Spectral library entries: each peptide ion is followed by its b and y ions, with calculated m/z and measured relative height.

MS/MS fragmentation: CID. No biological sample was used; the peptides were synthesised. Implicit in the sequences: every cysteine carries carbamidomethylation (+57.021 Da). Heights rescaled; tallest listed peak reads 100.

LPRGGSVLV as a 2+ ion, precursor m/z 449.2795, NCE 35
211.14 1 b2+
231.17 18 y2+
241.15 1 b5++
330.24 1 y3+
334.20 26 b7++
344.21 1 y7++
367.25 5 b3+
390.74 100 b8++
392.74 26 y8++
417.27 1 y4+
424.27 1 b4+
481.29 2 b5+
531.31 1 y6+
568.32 3 b6+
667.39 80 b7+
687.41 5 y7+
780.47 33 b8+
784.47 2 y8+

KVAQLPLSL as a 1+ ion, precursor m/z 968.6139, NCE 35
299.21 3 b3+
332.22 1 y3+
427.27 3 b4+
429.27 32 y4+
540.35 100 b5+
542.35 15 y5+
637.40 5 b6+
670.41 4 y6+
741.45 6 y7+
750.49 42 b7+
837.52 66 b8+
840.52 4 y8+

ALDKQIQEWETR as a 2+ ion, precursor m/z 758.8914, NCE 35
276.17 25 y2+
300.16 3 b3+
335.20 1 b6++
399.23 1 b7++
405.21 12 y3+
424.70 1 y6++
428.25 10 b4+
463.75 1 b8++
481.24 1 y7++
545.27 1 y8++
556.31 32 b5+
591.29 48 y4+
609.32 34 y9++
621.31 1 b10++
666.83 25 y10++
669.39 30 b6+
671.84 3 b11++
720.33 38 y5+
723.37 9 y11++
797.45 11 b7+
848.39 83 y6+
926.49 17 b8+
961.47 100 y7+
1089.53 85 y8+
1112.57 8 b9+
1217.63 5 y9+
1241.62 16 b10+
1332.65 7 y10+
1342.66 3 b11+
1445.74 1 y11+